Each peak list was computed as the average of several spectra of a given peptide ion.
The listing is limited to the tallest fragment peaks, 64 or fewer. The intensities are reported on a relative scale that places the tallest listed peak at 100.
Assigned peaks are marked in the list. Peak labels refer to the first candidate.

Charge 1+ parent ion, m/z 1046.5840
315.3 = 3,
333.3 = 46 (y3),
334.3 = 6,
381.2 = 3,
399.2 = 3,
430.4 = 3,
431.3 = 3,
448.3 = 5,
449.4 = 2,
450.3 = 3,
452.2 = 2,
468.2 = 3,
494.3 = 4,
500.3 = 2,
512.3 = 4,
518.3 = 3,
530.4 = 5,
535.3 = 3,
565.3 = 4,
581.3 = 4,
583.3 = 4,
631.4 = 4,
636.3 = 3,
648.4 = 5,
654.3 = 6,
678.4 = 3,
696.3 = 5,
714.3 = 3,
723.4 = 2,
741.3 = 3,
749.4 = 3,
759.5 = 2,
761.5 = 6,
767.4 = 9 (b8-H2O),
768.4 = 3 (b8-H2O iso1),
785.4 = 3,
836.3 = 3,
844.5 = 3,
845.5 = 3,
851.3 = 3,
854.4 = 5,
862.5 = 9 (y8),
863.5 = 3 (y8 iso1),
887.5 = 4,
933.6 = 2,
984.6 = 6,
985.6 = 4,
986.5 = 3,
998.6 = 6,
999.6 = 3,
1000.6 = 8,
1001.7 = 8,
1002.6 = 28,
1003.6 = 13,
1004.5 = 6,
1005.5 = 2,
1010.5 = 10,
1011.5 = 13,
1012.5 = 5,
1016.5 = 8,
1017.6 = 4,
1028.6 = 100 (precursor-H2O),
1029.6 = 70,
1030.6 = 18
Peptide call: LATLLSDASR (prob. 0.99)
Chemical formula: C44H79N13O16
Intensity explained: 32%
Protein's organism: Escherichia coli
Residues whose order the peaks leave open: L1-A2, T3-D7, A8-R10

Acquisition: Derived from Escherichia coli. The fragmentation method was CID. Fragment m/z values are accurate only to about 0.5.